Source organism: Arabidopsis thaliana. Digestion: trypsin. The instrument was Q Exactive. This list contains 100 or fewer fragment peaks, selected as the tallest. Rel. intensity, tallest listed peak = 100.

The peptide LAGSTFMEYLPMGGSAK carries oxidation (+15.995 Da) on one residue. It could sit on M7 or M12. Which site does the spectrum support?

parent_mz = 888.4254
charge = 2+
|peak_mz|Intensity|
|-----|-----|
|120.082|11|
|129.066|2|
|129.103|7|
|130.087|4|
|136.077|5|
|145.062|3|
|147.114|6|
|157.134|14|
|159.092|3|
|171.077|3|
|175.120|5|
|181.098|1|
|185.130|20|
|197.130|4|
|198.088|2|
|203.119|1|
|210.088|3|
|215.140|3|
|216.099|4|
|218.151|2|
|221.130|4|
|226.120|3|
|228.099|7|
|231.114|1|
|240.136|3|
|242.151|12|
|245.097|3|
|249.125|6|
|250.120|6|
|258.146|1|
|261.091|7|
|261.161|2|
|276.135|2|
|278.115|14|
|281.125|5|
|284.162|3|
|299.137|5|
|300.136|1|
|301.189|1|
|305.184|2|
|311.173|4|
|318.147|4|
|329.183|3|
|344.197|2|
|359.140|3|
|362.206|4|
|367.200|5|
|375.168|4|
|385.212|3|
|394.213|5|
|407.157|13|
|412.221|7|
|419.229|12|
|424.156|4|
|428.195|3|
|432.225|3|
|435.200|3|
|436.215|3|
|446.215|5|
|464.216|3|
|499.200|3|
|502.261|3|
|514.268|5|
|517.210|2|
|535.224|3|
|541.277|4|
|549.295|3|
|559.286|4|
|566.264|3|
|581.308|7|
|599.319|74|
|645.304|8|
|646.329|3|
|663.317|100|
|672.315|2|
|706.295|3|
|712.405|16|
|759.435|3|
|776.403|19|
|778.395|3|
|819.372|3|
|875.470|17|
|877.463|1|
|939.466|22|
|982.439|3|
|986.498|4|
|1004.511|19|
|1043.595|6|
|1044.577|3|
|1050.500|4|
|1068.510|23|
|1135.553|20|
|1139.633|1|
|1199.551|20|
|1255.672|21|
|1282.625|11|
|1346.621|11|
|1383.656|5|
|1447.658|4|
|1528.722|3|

The modified residue is M12: LAGSTFMEYLPM(+15.99)GGSAK. Take y7 at 663.317, y9 at 939.466 and y10 at 1068.510: this evidence fits M12 and not M7.

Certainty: near certain, 99%
Assigned peaks: y1 147.114 | y2 218.151 | y3 305.184 | y4 362.206 | y5 419.229 | y6 566.264 | y7 663.317 | y8 776.403 | y9 939.466 | y10 1068.510 | y11 1199.551 | y12 1346.621 | y13 1447.658 | b2 185.130 | b3 242.151 | b4 329.183 | y1-H2O 129.103 | y1-NH3 130.087 | y4-H2O 344.197 | y7-CH4SO 599.319 | y7-H2O 645.304 | y8-CH4SO 712.405 | y9-CH4SO 875.470 | y10-CH4SO 1004.511 | y10-H2O 1050.500 | y11-CH4SO 1135.553 | y12-CH4SO 1282.625 | b4-H2O 311.173 | b5-H2O 412.221 | b6-H2O 559.286 | b8-H2O 819.372 | b9-H2O 982.439 | a2 157.134 | a4 301.189 | internal AG 129.066 | internal GS 145.062 | internal AGS-H2O 198.088 | internal AGS 216.099 | internal TF-CO 221.130 | internal TF-H2O 231.114 | internal PM(+15.99) 245.097 | internal TF 249.125 | internal ME 261.091 | internal PM(+15.99)GG 359.140 | internal MEY 424.156 | internal PM(+15.99)GGSA 517.210 | Imm-F 120.082 | Imm-Y 136.077